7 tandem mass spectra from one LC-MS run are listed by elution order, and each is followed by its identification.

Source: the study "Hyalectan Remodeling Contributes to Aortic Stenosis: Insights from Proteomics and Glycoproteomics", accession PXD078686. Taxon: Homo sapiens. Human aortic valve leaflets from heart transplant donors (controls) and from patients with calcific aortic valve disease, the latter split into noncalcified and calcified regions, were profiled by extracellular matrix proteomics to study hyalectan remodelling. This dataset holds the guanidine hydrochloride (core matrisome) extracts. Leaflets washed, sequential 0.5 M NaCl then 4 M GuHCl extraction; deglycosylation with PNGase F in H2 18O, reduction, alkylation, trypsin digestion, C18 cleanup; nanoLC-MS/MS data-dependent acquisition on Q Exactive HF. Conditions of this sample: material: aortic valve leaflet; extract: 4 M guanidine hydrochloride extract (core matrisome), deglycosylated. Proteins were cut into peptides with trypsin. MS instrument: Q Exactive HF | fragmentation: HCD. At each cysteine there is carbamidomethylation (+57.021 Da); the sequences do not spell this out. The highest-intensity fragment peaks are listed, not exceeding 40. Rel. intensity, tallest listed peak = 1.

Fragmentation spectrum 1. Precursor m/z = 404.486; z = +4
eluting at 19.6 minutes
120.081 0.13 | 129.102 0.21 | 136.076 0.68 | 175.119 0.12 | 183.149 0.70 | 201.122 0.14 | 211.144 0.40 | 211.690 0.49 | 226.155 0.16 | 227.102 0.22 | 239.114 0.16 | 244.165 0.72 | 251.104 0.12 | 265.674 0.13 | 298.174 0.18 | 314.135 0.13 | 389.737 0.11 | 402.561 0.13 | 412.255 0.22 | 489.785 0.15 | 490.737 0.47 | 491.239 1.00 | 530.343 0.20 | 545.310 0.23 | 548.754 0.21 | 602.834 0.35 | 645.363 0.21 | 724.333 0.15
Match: IPLSPEVTHTKPAPK
Estimated probability: 90%
Labelled peaks: {"129.10": "y1-H2O", "183.15": "a2", "211.14": "b2", "226.16": "y2-H2O", "244.17": "y2", "298.17": "y3-NH3", "314.14": "int(SPE)", "389.74": "y7²⁺", "412.26": "y4", "489.79": "y9²⁺", "545.31": "y10-H2O²⁺", "602.83": "y11²⁺"}

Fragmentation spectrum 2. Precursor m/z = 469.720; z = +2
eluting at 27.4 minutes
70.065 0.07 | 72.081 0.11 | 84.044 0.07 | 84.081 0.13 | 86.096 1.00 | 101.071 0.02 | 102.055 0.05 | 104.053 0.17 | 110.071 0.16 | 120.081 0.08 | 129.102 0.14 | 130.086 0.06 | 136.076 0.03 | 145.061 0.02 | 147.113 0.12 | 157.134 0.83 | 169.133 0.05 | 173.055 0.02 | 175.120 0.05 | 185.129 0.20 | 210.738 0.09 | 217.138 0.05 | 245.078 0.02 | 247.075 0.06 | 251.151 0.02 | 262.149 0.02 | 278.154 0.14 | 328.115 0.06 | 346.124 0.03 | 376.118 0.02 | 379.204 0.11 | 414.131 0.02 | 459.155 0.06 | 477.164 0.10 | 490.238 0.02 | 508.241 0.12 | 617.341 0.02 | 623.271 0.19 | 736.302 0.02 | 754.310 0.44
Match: ALMDETMK
Estimated probability: 99%
Labelled peaks: {"84.04": "Imm-E-H2O", "84.08": "Imm-K-NH3", "86.10": "Imm-L/I", "102.06": "Imm-E", "104.05": "Imm-M", "129.10": "y1-H2O", "130.09": "y1-NH3", "147.11": "y1", "157.13": "a2", "185.13": "b2", "245.08": "int(DE)", "247.08": "int(MD)", "278.15": "y2", "328.12": "int(DET-H2O)", "346.12": "int(DET)", "376.12": "int(MDE)", "379.20": "y3", "477.16": "int(MDET)", "490.24": "y4-H2O", "508.24": "y4", "623.27": "y5", "736.30": "y6-H2O", "754.31": "y6"}

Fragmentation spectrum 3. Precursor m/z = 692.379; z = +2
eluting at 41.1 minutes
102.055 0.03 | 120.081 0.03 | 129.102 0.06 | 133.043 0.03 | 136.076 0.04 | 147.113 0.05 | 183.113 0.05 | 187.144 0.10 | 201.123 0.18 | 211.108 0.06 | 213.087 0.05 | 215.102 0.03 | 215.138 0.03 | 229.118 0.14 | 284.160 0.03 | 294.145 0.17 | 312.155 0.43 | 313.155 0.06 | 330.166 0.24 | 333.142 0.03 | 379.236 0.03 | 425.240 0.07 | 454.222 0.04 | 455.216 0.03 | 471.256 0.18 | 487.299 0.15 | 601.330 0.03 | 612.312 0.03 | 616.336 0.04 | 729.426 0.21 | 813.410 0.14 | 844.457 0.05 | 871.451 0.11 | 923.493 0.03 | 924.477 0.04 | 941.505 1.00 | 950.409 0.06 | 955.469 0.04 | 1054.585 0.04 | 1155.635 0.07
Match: EVTIPDLEPSRK
Estimated probability: 99%
Labelled peaks: {"102.06": "a1", "129.10": "y1-H2O", "147.11": "y1", "187.14": "int(TI-CO)", "201.12": "a2", "211.11": "b2-H2O", "213.09": "int(PD)", "215.14": "int(TI)", "229.12": "b2", "312.16": "b3-H2O", "330.17": "b3", "425.24": "b4-H2O", "455.22": "int(PDLE)", "471.26": "y8²⁺", "487.30": "y4", "616.34": "y5", "729.43": "y6", "844.46": "y7", "923.49": "y8-H2O", "924.48": "y8-NH3", "941.51": "y8", "1054.59": "y9", "1155.64": "y10"}

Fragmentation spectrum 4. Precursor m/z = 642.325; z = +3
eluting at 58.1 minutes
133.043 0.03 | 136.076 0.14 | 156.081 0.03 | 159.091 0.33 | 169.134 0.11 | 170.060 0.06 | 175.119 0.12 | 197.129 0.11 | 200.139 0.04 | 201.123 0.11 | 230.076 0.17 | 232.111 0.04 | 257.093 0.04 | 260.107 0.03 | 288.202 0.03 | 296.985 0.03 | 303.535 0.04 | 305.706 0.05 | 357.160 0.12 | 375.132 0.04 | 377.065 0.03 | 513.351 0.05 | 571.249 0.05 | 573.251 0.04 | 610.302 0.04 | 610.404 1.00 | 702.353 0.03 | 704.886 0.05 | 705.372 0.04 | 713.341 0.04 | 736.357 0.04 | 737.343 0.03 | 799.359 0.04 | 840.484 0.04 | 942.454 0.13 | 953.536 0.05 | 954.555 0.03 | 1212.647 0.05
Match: WSGGEPVCVDIDPPKIR
Estimated probability: 90%
Labelled peaks: {"133.04": "Imm-C(cam)", "159.09": "Imm-W", "169.13": "int(PV-CO)", "175.12": "y1", "197.13": "int(PV)", "200.14": "y3-NH3²⁺", "232.11": "int(VC-CO)", "260.11": "int(VC)", "288.20": "y2", "305.71": "y5²⁺", "357.16": "int(PVC)", "375.13": "int(CVD)", "513.35": "y4", "610.40": "y5", "704.89": "y12²⁺", "953.54": "y8", "1212.65": "y10"}

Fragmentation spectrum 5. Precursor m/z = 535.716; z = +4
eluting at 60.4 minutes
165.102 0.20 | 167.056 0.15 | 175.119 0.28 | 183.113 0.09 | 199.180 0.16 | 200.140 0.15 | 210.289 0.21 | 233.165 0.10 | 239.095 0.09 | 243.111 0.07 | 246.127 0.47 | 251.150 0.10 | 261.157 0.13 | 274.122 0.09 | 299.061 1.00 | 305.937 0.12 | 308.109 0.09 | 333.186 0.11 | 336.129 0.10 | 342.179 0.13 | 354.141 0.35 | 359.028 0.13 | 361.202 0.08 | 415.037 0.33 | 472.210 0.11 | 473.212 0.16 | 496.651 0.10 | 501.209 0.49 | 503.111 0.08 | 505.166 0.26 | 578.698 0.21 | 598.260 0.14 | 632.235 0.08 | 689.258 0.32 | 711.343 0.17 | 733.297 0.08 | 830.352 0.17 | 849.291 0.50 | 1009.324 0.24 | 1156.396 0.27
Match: DTHFPICIFCCGCCHR
Estimated probability: 99%
Labelled peaks: {"175.12": "y1", "246.13": "int(IC-CO)", "274.12": "int(IC)", "308.11": "y4-NH3²⁺", "336.13": "b3-H2O", "354.14": "b3", "472.21": "y3", "473.21": "a4", "496.65": "y7-NH3²⁺", "501.21": "b4", "505.17": "y7²⁺", "578.70": "y8²⁺", "598.26": "b5", "632.24": "y4", "689.26": "y5", "711.34": "b6", "849.29": "y6", "1009.32": "y7", "1156.40": "y8"}

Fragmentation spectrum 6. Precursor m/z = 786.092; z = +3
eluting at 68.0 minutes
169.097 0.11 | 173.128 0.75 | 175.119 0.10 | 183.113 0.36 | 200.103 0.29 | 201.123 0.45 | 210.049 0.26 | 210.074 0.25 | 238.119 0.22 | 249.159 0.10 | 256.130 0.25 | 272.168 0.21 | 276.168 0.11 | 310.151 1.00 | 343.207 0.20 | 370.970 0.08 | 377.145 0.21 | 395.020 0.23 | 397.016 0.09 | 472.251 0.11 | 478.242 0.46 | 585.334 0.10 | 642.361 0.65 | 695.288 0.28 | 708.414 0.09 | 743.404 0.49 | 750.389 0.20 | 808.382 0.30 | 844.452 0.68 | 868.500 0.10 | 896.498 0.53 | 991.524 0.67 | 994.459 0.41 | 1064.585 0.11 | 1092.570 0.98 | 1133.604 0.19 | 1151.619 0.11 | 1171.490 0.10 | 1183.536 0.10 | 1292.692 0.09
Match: GLRGPNLTSPASITFTTGLEAPR
Estimated probability: 99%
Labelled peaks: {"169.10": "int(PA)", "173.13": "int(SI-CO)", "175.12": "y1", "183.11": "int(SI-H2O)", "201.12": "int(SI)", "238.12": "int(SPA-H2O)", "256.13": "int(SPA)", "272.17": "y2", "343.21": "y3", "472.25": "y4", "585.33": "y5", "642.36": "y6", "708.41": "b7", "743.40": "y7", "844.45": "y8", "868.50": "a9", "896.50": "b9", "991.52": "y9", "1064.59": "b11", "1092.57": "y10", "1133.60": "b12-H2O", "1151.62": "b12", "1292.69": "y12"}

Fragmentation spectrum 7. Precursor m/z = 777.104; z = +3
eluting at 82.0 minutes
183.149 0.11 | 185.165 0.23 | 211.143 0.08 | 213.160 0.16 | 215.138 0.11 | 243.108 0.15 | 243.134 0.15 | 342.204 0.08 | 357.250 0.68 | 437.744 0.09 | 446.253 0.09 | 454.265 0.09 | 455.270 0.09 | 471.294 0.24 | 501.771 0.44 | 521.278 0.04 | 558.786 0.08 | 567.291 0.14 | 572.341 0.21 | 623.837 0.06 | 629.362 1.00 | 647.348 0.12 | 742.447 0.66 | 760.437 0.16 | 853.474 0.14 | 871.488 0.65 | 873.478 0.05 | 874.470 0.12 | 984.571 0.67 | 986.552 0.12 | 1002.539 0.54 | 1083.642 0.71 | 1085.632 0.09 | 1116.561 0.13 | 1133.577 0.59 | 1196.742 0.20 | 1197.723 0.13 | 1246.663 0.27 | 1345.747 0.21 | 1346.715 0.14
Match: KVTFNGLNQMIVIELGTNPLK
Estimated probability: 99%
Labelled peaks: {"185.17": "int(IV-CO)", "211.14": "b2-NH3", "213.16": "int(IV)", "215.14": "int(IE-CO)", "243.11": "int(NQ)", "243.13": "int(IE)", "342.20": "int(VIE)", "357.25": "y3", "437.74": "b8²⁺", "454.27": "y4-NH3", "471.29": "y4", "501.77": "b9²⁺", "558.79": "b10-NH3²⁺", "567.29": "b10²⁺", "572.34": "y5", "623.84": "b11²⁺", "629.36": "y6", "647.35": "b6", "742.45": "y7", "760.44": "b7", "853.47": "y8-H2O", "871.49": "y8", "874.47": "b8", "984.57": "y9", "1002.54": "b9", "1083.64": "y10", "1116.56": "b10-NH3", "1133.58": "b10", "1246.66": "b11"}